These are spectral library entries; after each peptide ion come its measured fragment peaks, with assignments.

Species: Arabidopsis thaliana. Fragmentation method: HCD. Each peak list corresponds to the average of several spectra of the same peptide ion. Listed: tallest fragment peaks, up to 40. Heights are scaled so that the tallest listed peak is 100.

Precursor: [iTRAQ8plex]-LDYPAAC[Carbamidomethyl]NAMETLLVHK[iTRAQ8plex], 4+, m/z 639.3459
[110.071, 25] Imm-H
[133.042, 18] Imm-C(cam)
[136.075, 60] Imm-Y
[139.087, 8]
[141.102, 15]
[143.100, 12]
[145.101, 10]
[145.107, 9]
[159.092, 25]
[175.118, 12]
[201.183, 30]
[203.182, 16]
[213.086, 13]
[219.194, 16]
[275.080, 10] internal-C[Carbamidomethyl]N
[294.690, 16] y2(2+)
[305.211, 13] y5(3+)
[346.117, 13] internal-AC[Carbamidomethyl]N
[376.148, 13] internal-DYP
[418.291, 25] b1
[451.313, 37] y1
[490.318, 29]
[533.319, 100] b2
[588.373, 31] y2
[668.382, 14] a3
[687.443, 13] y3
[696.382, 54] b3
[864.470, 11] b5
Certainty: 99%

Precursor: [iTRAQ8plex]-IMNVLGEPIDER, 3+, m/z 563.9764
[104.052, 15] Imm-M
[109.525, 16]
[145.108, 9]
[175.118, 39] y1
[183.149, 27]
[201.184, 24]
[304.161, 100] y2
[305.210, 14] cleaved tag
[326.171, 14] internal-PID
[418.292, 84] b1
[419.189, 11] y3
[549.332, 31] b2
[629.323, 35] y5
[663.376, 82] b3
[762.442, 15] b4
[815.388, 26] y7
Certainty: 99%